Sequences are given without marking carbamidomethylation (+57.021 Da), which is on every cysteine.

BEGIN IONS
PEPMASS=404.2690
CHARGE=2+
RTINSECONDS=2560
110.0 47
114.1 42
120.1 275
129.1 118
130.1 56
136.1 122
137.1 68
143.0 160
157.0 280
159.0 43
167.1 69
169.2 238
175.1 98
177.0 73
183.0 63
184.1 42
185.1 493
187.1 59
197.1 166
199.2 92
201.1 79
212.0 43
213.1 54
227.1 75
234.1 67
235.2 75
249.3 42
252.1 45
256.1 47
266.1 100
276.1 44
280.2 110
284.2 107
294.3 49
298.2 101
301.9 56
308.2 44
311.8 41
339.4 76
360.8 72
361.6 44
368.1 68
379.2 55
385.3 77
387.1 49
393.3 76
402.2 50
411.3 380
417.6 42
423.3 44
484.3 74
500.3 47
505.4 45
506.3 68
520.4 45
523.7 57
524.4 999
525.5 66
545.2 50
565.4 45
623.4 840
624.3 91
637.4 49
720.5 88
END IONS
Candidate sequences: {"SPVILLR[+10.0083]": 0.99}
Mods: a heavy SILAC label on R7; Molecular formula: C31[13C]6H68N6[15N]4O9; Calculated mass: 806.5253 Da; Mass error: -2.3 ppm; Matched intensity: 52%; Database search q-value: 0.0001; Protein: Fanconi anemia group I protein (FANCI, Q9NVI1); Protein's organism: Homo sapiens; Neutral mass: 806.523 Da; Stretches of unproven order: L6-R7
Marked peaks: [(524.4, "y4"), (623.4, "y5"), (185.1, "y1 or b2"), (411.3, "y3"), (157.0, "a2"), (280.2, "y2-18"), (284.2, "b3"), (298.2, "y2"), (266.1, "b3-18"), (624.3, "y5 isotope"), (720.5, "y6"), (393.3, "y3-18"), (525.5, "y4 isotope"), (379.2, "b4-18"), (256.1, "a3")]

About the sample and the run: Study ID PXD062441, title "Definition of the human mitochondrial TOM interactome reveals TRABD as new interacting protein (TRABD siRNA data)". The sample comes from Homo sapiens. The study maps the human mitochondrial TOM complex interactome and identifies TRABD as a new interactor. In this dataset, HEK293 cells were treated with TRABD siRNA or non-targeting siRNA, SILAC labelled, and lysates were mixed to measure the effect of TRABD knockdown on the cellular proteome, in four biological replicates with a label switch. The sample: strain: HEK293 Flp-In T-REx; material: whole cell lysate; medium: SILAC DMEM high glucose with 10% dialyzed FBS; time: 72 h after siRNA transfection; silac mix: TRABD siRNA versus non-targeting siRNA. The proteins had been digested by trypsin. Fragmentation: HCD; instrument: Orbitrap Ascend. The fragment scans are low resolution (about ±0.5 m/z).